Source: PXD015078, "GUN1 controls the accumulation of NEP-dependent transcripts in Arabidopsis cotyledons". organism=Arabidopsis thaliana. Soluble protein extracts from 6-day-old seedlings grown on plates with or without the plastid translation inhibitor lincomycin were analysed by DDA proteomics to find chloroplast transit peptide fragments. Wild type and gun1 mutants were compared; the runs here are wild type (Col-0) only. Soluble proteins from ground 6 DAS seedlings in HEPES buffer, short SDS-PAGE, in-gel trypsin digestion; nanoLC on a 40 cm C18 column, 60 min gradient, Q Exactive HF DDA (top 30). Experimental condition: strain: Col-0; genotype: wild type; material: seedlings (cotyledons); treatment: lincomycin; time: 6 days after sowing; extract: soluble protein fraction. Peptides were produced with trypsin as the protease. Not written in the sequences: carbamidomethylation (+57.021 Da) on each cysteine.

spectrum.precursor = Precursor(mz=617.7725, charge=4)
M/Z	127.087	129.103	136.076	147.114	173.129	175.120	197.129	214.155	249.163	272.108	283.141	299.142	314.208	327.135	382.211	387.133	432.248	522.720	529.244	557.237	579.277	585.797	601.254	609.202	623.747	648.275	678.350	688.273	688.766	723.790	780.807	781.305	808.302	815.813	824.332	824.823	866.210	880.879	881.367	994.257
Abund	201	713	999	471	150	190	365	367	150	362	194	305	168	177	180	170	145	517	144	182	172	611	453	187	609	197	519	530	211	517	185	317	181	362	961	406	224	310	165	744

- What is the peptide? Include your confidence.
  GPQVYYLSNAESDGRDDHCER
Match confidence: confident

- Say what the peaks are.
  a2 127.087
imm(Y) 136.076
y1 175.120
b3 283.141
internal-YY-CO 299.142
internal-YY 327.135
b4 382.211
y8++ 522.720
y4 601.254
y10++ 623.747
y11++ 688.273
y12++ 723.790
y13++ 780.807
y13++ isotope 781.305
y14-NH3++ 815.813
y14++ 824.332
y15++ 880.879

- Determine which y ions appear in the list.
  y1, y4, y8, y10, y11, y12, y13, y14 and y15.

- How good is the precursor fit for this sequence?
  Taking 617.7687 as the calculated m/z, the error equals +6.1 ppm.

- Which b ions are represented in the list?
  b3 and b4.

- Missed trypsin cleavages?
  Yes; the enzyme missed 1, after R15.